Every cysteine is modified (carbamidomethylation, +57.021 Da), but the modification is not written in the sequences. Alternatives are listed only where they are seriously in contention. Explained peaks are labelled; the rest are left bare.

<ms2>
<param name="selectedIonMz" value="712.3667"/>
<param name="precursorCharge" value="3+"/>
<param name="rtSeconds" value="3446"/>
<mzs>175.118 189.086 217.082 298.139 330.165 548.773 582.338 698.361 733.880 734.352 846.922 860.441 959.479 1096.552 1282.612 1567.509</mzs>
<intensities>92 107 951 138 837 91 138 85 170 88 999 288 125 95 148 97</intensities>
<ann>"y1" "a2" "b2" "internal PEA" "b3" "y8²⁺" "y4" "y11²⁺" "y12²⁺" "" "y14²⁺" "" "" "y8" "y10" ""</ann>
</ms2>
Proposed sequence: SELLPEALGEHVYDFFLR
Confidence in the match: 0.99
Mass error: +2.2 ppm
Bond coverage: 9 of 17
Source protein: Glutamine synthetase (RAM_06190, A0A9R0NSD4)
Position in protein: 405-422
Organism: Amycolatopsis mediterranei
Neutral mass: 2134.078 Da

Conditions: Sampled organism(s): Amycolatopsis mediterranei S699. Sample details: material: cells. Digest: trypsin. Measured on Q Exactive.